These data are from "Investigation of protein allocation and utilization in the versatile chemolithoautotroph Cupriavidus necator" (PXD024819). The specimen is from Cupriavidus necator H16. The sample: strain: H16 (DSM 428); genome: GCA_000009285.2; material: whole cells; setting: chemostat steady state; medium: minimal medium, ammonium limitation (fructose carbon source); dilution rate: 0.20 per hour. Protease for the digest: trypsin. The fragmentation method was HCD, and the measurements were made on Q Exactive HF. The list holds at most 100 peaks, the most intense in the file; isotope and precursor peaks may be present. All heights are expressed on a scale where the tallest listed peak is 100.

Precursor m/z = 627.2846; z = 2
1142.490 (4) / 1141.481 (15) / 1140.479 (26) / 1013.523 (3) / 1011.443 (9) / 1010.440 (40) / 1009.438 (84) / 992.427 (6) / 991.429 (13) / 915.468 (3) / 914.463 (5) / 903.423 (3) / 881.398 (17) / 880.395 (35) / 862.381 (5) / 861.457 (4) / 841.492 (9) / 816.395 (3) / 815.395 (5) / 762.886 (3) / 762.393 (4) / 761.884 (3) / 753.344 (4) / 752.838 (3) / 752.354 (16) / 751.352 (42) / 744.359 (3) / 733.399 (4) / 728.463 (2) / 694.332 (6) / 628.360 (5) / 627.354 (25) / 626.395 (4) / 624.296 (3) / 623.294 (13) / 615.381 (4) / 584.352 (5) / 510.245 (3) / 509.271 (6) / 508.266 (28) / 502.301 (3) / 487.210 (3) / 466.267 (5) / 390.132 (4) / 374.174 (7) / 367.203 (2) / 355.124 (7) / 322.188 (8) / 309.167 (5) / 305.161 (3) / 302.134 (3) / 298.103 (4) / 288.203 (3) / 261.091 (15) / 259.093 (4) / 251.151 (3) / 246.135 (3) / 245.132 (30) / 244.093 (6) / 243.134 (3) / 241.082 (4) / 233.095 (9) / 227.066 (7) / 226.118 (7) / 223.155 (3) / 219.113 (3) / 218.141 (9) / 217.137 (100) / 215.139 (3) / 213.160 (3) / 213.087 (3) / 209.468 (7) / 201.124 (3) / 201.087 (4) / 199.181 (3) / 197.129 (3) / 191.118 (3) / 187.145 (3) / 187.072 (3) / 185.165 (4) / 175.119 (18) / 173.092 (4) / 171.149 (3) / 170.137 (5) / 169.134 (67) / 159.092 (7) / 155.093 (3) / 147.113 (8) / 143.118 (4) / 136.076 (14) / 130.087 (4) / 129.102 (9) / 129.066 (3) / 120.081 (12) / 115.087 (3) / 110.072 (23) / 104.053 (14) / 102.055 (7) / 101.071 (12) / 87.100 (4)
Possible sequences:
  IMEEGADWFR	99%
Calculated mass: 1252.5547 Da; Error: -0.0 ppm; Matched intensity: 64%; Bond coverage: 9 of 9; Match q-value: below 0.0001; Source protein: NAD-reducing hydrogenase HoxS subunit alpha (hoxF, P22317); Residues: 386-395; Protein's organism: Cupriavidus necator; Residues the ladder does not order: none
Fragment assignments: 175.119: y1 +R, 322.188: y2 +F, 508.266: y3 +W, 623.294: y4 +D, 694.332: y5 +A, 751.352: y6 +G, 880.395: y7 +E, 1009.438: y8 +E, 1140.479: y9 +M, 245.132: b2 +IM, 374.174: b3 +E, 305.161: y2-NH3, 862.381: y7-H2O, 991.429: y8-H2O, 217.137: a2, 101.071: int. GA-CO, 129.066: int. GA, 187.072: int. EG, 233.095: int. ME-CO, 241.082: int. EE-H2O, 244.093: int. GAD, 259.093: int. EE, 261.091: int. ME, 390.132: int. MEE, 102.055: Imm-E, 104.053: Imm-M, 120.081: Imm-F, 159.092: Imm-W, 218.141: a2 13C, 246.135: b2 13C, 509.271: y3 13C, 624.296: y4 13C, 752.354: y6 13C, 881.398: y7 13C, 992.427: y8-H2O 13C, 1010.440: y8 13C, 1011.443: y8 13C2, 1141.481: y9 13C, 1142.490: y9 13C2